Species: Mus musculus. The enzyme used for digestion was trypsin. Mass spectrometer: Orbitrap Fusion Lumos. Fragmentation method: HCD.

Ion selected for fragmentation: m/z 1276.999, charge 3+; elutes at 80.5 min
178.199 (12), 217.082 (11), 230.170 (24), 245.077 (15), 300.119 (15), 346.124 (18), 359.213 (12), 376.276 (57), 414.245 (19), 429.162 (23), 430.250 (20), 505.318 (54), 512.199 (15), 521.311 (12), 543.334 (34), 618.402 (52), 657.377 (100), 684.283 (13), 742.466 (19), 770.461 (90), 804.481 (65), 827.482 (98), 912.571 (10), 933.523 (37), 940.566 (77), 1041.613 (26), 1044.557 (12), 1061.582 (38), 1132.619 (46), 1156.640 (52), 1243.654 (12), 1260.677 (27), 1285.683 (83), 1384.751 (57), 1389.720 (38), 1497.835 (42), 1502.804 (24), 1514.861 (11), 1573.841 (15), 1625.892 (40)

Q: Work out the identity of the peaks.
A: y1 +K[TMT6plex] (376.276) | y2 +E (505.318) | y3 +L (618.402) | y4 +W (804.481) | y5 +E (933.523) | y6 +Q (1061.582) | y7 +A (1132.619) | y8 +Q (1260.677) | y9 +E (1389.720) | y10 +L (1502.804) | y11 +A (1573.841) | b1 +[TMT6plex]-E (359.213) | b2 +A (430.250) | b3 +L (543.334) | b4 +N (657.377) | b5 +I (770.461) | b6 +G (827.482) | b7 +L (940.566) | b8 +T (1041.613) | b9 +D (1156.640) | b10 +E (1285.683) | b11 +V (1384.751) | b12 +L (1497.835) | b13 +Q (1625.892) | y6-NH3 (1044.557) | y8-NH3 (1243.654) | a5 (742.466) | a7 (912.571) | internal TD (217.082) | internal DE (245.077) | internal PSD (300.119) | internal TDE (346.124) | internal PSDE (429.162) | tag ion (230.170)

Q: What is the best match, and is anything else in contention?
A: [TMT6plex]-EALNIGLTDEVLQPSDETTALEQAQEWLEK[TMT6plex] [secure]

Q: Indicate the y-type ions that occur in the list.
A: y1, y2, y3, y4, y5, y6, y7, y8, y9, y10 and y11.

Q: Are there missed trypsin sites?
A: No missed cleavages.